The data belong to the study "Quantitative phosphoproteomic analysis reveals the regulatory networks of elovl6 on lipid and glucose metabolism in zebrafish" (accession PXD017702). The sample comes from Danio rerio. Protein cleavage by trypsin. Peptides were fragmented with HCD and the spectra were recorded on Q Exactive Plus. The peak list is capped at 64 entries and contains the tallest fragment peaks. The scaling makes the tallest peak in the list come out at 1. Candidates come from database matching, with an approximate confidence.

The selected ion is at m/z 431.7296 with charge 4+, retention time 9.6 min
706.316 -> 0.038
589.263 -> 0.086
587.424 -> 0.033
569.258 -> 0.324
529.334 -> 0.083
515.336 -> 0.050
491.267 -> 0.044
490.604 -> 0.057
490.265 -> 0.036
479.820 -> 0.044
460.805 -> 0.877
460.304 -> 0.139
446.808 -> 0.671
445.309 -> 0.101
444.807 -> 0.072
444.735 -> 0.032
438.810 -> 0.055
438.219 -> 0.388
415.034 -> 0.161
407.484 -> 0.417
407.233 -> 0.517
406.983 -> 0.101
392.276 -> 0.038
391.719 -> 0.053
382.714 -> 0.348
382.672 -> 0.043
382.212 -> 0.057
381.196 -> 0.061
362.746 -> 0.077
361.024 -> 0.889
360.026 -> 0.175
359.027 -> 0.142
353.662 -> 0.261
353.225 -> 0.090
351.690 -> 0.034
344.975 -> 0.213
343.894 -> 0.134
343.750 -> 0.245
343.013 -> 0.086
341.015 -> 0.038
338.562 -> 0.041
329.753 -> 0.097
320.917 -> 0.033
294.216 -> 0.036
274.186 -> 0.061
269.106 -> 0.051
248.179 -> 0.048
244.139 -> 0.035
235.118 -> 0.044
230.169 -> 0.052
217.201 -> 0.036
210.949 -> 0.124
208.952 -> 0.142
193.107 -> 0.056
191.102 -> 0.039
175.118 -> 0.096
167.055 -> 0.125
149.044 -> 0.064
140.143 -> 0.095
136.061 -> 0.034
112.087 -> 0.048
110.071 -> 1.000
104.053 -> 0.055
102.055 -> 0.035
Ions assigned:
immonium M	104.053
immonium H	110.071
immonium R-NH3	112.087
y(1)	175.118
y(3)-H3PO4++	191.102
whole tag	230.169
internal PH	235.118
y(2)-H3PO4	244.139
internal HM	269.106
b(1)++	294.216
b(2)++	343.750
b(5)+++	353.225
y(6)-H3PO4++	353.662
y(3)-H3PO4	381.196
b(3)++	392.276
precursor-H3PO4++++	407.233
precursor-H3PO4++++ iso1	407.484
y(4)-H3PO4	438.219
b(4)++	460.805
b(5)++	529.334
y(5)-H3PO4	569.258
b(1)	587.424
y(6)-H3PO4	706.316
Likeliest peptide: [TMT6plex]-K[TMT6plex]VPHHMGHS[Phospho]R - 0.99
Error: -0.8 ppm
Bond coverage: 6 of 9
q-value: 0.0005
Protein match: Selenocysteine insertion sequence-binding protein 2-like isoform X1 (secisbp2l, A0AC58HW38)
Location: 809-818
Measured neutral mass: 1722.889 Da